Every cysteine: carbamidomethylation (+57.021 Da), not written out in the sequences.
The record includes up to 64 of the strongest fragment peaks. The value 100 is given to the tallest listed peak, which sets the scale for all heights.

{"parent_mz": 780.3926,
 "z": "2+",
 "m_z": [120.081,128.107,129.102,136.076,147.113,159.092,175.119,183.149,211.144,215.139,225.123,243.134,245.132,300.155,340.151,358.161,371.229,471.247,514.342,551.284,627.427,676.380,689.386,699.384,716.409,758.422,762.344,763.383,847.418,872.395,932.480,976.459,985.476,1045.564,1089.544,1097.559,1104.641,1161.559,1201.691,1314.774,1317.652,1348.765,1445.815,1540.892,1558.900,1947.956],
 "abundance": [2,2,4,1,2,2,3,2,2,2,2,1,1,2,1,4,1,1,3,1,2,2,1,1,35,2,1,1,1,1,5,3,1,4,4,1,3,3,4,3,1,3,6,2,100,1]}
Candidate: [Acetyl]-ISDILETENNELK
Certainty: 0.40
Other possibilities: another sequence or form (prob. 0.60)
Measured neutral mass: 1558.771 Da
Fragment assignments:
128.11: a1
129.10: y1-H2O
147.11: y1
215.14: a2
225.12: b2-H2O
243.13: b2
340.15: b3-H2O
358.16: b3
371.23: y3-H2O
471.25: b4
847.42: y7
976.46: y8
1089.54: y9
1317.65: y11

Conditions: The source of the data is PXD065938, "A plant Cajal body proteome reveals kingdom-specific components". The sample was obtained from Nicotiana benthamiana. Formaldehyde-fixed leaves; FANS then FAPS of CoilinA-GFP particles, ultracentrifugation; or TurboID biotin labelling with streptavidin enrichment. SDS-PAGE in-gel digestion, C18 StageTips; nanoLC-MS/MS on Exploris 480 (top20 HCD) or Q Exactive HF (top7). Sample conditions: material: leaf nuclear fractions and isolated Cajal bodies; extract: fluorescence-activated sorted nuclei and particles, crosslink reversed; method: label-free, Orbitrap Exploris 480, top20 HCD; pooled peak list. The sample was digested using trypsin. Fragments with a clear isotope pattern were recalculated as singly charged ions.